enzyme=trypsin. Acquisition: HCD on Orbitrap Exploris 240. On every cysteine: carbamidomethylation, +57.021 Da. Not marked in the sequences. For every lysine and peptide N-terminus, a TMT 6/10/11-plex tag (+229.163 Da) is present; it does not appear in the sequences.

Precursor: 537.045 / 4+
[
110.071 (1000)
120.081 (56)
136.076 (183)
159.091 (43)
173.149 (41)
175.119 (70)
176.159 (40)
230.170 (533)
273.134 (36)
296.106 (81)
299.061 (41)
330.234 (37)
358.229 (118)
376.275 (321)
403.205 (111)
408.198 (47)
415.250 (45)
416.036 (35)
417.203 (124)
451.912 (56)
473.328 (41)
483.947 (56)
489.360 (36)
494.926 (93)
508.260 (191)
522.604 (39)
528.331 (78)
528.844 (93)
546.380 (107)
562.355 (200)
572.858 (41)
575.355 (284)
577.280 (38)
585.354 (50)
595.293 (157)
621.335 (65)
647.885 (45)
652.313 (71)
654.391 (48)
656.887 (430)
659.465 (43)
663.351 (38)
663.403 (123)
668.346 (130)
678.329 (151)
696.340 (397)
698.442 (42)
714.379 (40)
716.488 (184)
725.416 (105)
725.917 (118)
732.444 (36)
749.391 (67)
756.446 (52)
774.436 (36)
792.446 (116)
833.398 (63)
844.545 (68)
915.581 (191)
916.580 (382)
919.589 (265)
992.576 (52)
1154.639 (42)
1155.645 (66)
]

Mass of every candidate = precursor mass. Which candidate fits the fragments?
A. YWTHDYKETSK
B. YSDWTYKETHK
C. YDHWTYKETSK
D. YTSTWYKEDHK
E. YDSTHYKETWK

E, namely YDSTHYKETWK. Matched b and y ions stand at 1 for A, 2 for B, 2 for C, 1 for D and 15 for E.

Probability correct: 99%
Explained peaks:
| m/z | ion |
|---|---|
| 110.071 | H immonium |
| 136.076 | Y immonium |
| 159.091 | W immonium |
| 230.170 | tag ion |
| 376.275 | y1 |
| 408.198 | b5-H2O²⁺ |
| 417.203 | b5²⁺ |
| 451.912 | b7³⁺ |
| 483.947 | y7³⁺ |
| 494.926 | b8³⁺ |
| 508.260 | b2 |
| 562.355 | y2 |
| 575.355 | y5²⁺ |
| 577.280 | b3-H2O |
| 595.293 | b3 |
| 647.885 | y6-H2O²⁺ |
| 656.887 | y6²⁺ |
| 663.403 | y3 |
| 668.346 | a4 |
| 678.329 | b4-H2O |
| 696.340 | b4 |
| 725.416 | y7²⁺ |
| 725.917 | y7²⁺+i |
| 774.436 | y4-H2O |
| 792.446 | y4 |
| 833.398 | b5 |